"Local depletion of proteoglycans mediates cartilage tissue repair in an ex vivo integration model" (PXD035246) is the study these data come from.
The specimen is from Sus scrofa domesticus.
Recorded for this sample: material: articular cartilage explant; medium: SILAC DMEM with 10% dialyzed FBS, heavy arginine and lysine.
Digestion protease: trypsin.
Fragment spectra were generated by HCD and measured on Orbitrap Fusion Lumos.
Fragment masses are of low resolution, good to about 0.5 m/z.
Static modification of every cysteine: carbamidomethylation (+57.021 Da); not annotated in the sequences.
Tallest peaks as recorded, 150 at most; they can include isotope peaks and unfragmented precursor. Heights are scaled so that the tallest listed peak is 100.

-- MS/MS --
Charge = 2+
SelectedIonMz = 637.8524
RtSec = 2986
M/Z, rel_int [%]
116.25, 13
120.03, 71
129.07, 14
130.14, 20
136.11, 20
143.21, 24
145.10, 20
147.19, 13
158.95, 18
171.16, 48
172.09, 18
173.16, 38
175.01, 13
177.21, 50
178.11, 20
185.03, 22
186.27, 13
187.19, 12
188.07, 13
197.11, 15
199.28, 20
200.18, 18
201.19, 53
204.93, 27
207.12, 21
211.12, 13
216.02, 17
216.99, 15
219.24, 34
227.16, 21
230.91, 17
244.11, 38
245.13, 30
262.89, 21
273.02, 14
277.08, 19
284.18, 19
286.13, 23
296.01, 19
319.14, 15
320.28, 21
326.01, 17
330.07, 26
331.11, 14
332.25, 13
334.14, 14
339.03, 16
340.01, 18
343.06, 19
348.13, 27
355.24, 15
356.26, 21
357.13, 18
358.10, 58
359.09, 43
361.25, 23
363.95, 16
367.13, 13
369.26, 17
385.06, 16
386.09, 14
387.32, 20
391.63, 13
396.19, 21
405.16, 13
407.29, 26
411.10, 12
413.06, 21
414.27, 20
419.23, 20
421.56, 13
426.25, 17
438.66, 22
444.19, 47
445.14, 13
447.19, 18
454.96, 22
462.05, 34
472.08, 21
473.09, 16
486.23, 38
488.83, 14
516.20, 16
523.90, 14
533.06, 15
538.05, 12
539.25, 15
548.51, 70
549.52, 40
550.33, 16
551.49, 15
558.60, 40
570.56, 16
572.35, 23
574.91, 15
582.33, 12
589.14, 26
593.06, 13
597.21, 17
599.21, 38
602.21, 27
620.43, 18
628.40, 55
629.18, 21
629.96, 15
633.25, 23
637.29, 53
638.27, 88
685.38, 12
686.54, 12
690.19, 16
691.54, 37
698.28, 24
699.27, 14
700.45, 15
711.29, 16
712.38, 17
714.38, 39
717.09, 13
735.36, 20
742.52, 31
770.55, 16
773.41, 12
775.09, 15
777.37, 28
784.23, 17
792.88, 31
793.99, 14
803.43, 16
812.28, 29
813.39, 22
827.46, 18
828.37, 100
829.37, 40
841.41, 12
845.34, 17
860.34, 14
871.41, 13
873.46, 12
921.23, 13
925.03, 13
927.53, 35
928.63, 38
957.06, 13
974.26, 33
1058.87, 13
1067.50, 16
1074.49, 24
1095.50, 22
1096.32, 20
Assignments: 185.03 is y1; 286.13 is y2; 486.23 is y4; 599.21 is y5; 714.38 is y6; 828.37 is y7; 927.53 is y8; 1074.49 is y9; 201.19 is b2; 348.13 is b3; 447.19 is b4; 173.16 is a2; 419.23 is a4; 120.03 is imm(F); 829.37 is y7 iso1
Interpretation: LSFVNDLTVTR(+10)
Confidence: 0.99
Molecular formula: C50[13C]6H93N11[15N]4O18
Theoretical neutral mass: 1273.6906 Da
Precursor mass error: -0.3 ppm
Matched intensity: 17%